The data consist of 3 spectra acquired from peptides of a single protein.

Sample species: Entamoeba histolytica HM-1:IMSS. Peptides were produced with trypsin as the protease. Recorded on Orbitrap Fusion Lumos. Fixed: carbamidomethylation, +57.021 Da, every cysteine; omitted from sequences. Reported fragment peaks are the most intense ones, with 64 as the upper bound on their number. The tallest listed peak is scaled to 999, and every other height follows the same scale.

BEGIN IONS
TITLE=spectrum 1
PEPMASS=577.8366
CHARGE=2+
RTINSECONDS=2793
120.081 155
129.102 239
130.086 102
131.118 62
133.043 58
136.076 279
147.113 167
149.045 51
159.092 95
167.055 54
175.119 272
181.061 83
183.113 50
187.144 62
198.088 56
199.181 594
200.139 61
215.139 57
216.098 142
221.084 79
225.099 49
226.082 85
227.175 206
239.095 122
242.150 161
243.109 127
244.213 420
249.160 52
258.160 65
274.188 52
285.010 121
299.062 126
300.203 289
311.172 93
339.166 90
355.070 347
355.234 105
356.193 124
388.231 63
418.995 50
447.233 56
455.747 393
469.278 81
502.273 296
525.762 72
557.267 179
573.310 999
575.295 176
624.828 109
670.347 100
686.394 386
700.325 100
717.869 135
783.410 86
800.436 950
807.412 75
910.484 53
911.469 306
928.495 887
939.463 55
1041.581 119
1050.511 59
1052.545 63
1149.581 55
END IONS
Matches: {"ILQNIANNVR": "99%"}
Peak labels:
175.119 → y1
199.181 → a2
227.175 → b2
242.150 → internal LQ
243.109 → internal QN
274.188 → y2
355.234 → b3
356.193 → internal LQN
388.231 → y3
469.278 → b4
502.273 → y4
573.310 → y5
686.394 → y6
783.410 → y7-17
800.436 → y7
911.469 → y8-17
928.495 → y8
1041.581 → y9

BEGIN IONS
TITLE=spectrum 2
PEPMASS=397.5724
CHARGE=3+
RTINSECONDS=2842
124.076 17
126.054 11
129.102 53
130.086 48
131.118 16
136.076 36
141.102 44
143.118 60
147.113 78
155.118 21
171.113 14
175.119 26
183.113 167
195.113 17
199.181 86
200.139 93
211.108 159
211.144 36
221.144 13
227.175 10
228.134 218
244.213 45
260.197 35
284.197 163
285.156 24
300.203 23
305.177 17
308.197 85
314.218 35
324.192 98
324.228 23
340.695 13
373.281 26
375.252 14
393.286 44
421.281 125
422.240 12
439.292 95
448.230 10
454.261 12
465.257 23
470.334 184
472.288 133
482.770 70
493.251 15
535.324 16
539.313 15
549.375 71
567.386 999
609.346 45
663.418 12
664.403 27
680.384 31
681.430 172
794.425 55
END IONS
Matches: {"IIGINAHPSIR": "99%"}
Peak labels:
175.119 → y1
199.181 → a2
227.175 → b2
228.134 → y4-17^2
284.197 → b3
285.156 → internal GIN
305.177 → y5^2
340.695 → y6^2
454.261 → y8^2
472.288 → y4
482.770 → y9^2
539.313 → y10^2
609.346 → y5
680.384 → y6
794.425 → y7
Further peaks fit a co-eluting peptide: INPPLIK (2+), giving y1 147.113, y2 260.197, y3 373.281, b4 422.240, y4 470.334, b5 535.324, y5 567.386, y6 681.430

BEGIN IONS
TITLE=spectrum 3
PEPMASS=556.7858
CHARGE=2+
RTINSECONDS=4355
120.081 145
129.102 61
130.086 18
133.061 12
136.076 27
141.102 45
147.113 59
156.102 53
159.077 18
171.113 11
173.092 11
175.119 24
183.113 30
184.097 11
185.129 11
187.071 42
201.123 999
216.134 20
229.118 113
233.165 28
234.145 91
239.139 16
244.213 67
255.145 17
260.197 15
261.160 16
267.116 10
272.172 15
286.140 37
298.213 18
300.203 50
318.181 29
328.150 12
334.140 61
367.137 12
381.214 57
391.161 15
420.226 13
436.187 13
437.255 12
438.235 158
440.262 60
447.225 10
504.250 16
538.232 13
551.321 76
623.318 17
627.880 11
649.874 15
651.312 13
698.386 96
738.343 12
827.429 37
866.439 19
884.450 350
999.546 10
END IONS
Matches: {"DIGEFIGFSK": "99%"}
Peak labels:
120.081 → imm. F
129.102 → y1-18
130.086 → y1-17
147.113 → y1
159.077 → internal GE-28
171.113 → internal IG
187.071 → internal GE
201.123 → a2
216.134 → y2-18
229.118 → b2
233.165 → internal FI-28
234.145 → y2
261.160 → internal FI
286.140 → b3
318.181 → internal FIG
334.140 → internal GEF
381.214 → y3
420.226 → y4-18
438.235 → y4
447.225 → internal IGEF
551.321 → y5
698.386 → y6
827.429 → y7
866.439 → y8-18
884.450 → y8

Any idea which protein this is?
Ras GTPase-activating protein, putative (EHI_105250, C4M129).

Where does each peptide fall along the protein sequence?
ILQNIANNVR (255-264), IIGINAHPSIR (481-491), DIGEFIGFSK (568-577).

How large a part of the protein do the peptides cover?
Coverage 4% (31/727 residues).